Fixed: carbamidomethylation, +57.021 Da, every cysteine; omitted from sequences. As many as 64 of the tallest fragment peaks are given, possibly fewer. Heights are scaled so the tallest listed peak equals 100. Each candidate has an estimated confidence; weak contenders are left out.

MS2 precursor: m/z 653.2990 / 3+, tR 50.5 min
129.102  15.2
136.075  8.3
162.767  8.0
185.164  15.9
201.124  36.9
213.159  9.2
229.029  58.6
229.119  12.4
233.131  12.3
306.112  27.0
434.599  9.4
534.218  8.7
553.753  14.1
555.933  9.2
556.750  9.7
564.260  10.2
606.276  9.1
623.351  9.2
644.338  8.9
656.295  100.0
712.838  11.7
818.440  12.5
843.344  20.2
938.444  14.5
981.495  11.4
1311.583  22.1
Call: DLSM[+15.9949]ALPSGQVCHDQQR
Match confidence: strong
Modified residues: oxidation on M4; Monoisotopic mass: 1956.8782 Da; Explained intensity: 51%; Protein's organism: Homo sapiens; Precursor neutral mass: 1956.875 Da
Peaks accounted for:
843.344  y6
564.260  y9 2+
1311.583  y11
656.295  y11 2+
712.838  y12 2+
229.119  b2
534.218  b5
201.124  a2
306.112  SM[+15.9949]A internal

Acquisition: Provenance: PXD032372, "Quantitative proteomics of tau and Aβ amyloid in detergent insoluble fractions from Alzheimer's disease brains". The sample is from Homo sapiens. Sample conditions: material: frontal cortex; clinical group: Alzheimer's disease. The sample was digested using trypsin. The instrument was Orbitrap Eclipse, and the fragmentation method was HCD.